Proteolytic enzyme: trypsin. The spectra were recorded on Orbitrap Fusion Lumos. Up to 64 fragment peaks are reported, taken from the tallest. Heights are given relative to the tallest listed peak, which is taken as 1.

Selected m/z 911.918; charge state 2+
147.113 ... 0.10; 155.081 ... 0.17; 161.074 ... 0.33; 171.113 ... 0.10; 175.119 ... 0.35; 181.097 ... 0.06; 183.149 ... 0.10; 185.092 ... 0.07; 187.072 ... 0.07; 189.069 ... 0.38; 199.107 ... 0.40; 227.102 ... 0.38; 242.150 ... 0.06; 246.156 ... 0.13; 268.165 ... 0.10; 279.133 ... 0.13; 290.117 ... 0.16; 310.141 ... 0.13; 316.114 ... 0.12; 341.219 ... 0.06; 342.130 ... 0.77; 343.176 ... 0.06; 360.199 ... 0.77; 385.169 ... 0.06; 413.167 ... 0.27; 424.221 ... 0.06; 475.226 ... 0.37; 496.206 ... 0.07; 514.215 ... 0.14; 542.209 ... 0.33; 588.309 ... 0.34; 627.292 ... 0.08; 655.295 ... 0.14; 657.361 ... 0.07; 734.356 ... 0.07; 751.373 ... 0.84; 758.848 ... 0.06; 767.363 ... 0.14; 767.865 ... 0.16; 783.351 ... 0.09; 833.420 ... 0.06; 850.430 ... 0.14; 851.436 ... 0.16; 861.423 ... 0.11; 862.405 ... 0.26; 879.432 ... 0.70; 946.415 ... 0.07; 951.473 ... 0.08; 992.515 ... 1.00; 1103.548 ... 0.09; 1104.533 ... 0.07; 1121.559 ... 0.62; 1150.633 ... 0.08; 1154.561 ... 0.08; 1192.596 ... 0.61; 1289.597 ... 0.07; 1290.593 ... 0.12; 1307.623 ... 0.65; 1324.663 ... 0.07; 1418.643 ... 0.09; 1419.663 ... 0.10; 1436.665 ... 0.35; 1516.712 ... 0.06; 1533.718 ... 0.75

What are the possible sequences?
GMTPEDAELQYLDNAR
Conf.: confident, 99%

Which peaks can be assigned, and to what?
a2+ 161.07, int TP-CO 171.11, y1+ 175.12, int TP-H2O 181.10, int DA 187.07, b2+ 189.07, int TP 199.11, int PE 227.10, int LQ 242.15, y2+ 246.16, b3+ 290.12, int EDA 316.11, int PED 342.13, y3-NH3+ 343.18, y3+ 360.20, int PEDA 413.17, y4+ 475.23, int PEDAE 542.21, y5+ 588.31, int PEDAEL 655.30, y6+ 751.37, y13-NH3++ 758.85, y13++ 767.36, y13++ iso1 767.87, y7-H2O+ 861.42, y7-NH3+ 862.41, y7+ 879.43, y8+ 992.52, y9-H2O+ 1103.55, y9-NH3+ 1104.53, y9+ 1121.56, y10+ 1192.60, y11-NH3+ 1290.59, y11+ 1307.62, y12-H2O+ 1418.64, y12+ 1436.67, y13+ 1533.72

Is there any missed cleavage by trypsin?
It has none.

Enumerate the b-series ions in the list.
b2 and b3.

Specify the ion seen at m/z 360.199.
That's y3+ at m/z 360.199, in other words the last 3 residues (NAR), charge 1+.